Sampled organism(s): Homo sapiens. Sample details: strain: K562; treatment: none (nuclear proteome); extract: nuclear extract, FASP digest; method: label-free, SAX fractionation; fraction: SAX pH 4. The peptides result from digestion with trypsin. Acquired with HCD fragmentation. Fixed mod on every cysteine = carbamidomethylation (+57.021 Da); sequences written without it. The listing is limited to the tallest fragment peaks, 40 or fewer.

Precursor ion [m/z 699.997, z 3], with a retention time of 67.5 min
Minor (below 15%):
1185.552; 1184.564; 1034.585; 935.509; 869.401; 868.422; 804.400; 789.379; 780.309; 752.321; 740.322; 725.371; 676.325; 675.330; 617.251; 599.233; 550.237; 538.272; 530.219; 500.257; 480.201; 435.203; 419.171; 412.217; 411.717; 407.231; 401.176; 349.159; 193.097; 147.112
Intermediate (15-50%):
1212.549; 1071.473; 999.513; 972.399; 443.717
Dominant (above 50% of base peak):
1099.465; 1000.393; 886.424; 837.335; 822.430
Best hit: REDESYGYVLPNHMM[Oxidation]LK 0.95
PTMs: oxidation on M15
Formula: C91H140N24O29S2
Bond coverage: 13 of 16
From protein: Exosome complex component 10 (EXOSC10, Q01780)
Protein positions: 523-539
Neutral mass: 2096.969 Da
Peak assignments: {"y1": 147.112, "internal PNH": 349.159, "b3": 401.176, "y3": 407.231, "y7-CH4SO 2+": 411.717, "b7 2+": 419.171, "y7-NH3 2+": 435.203, "y7 2+": 443.717, "internal PNHM": 480.201, "y8 2+": 500.257, "b4": 530.219, "y4": 538.272, "b9 2+": 550.237, "b5": 617.251, "y5": 675.330, "y6-CH4SO": 725.371, "internal PNHMM[Oxidation]L": 740.322, "a6": 752.321, "b6": 780.309, "y6": 789.379, "y7-CH4SO": 822.430, "b7": 837.335, "y7-NH3": 869.401, "y7": 886.424, "y8-CH4SO": 935.509, "a8": 972.399, "y8": 999.513, "b8": 1000.393, "y9-CH4SO": 1034.585, "a9": 1071.473, "b9": 1099.465, "b10": 1212.549}